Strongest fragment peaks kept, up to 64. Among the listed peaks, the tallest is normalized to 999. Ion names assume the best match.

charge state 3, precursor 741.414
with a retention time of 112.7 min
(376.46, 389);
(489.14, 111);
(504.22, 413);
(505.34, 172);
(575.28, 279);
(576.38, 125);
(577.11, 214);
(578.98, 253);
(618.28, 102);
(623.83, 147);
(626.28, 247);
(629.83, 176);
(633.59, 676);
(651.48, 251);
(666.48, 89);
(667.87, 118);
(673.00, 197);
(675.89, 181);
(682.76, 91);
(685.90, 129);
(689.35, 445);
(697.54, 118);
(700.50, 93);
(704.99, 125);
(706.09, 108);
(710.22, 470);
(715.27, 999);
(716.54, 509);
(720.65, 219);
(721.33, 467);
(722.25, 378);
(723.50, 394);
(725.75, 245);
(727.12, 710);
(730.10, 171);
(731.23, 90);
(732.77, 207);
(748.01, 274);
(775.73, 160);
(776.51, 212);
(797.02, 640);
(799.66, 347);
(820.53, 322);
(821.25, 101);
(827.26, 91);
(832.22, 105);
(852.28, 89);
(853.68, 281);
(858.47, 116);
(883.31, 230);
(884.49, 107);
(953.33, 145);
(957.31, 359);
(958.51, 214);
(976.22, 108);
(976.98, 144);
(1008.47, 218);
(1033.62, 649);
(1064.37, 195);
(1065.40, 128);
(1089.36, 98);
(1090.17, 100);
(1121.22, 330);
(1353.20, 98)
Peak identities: 376.46 is y1 +K(tmt); 489.14 is y2 +L; 618.28 is y3 +E; 715.27 is y4 +P; 852.28 is y5 +H; 953.33 is y6 +T; 883.31 is b5; 685.90 is b10^2; 858.47 is b13-H2O^2 or y13^2; 884.49 is b5 M+1
Top candidate: (tmt)-FMEFVSVTVTHPELK(tmt)
Reliability: 80%
Competing matches: something unlisted, probability 20%
Observed mass: 2221.220 Da

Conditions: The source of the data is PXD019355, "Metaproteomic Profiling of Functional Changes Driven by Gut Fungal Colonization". The sample originates from Mus musculus. Jejunal tissue lysed by bead-beating, trypsin digested, TMT 6-plex labelled, C18 nanoLC 120 min gradient, Orbitrap Fusion Lumos with MS2 and MS3 (SPS) acquisition. The sample: material: jejunal tissue. Proteins were proteolysed with trypsin. Instrument: Orbitrap Fusion Lumos (fragmentation by CID). MS2 resolution: low (0.5 m/z tolerance).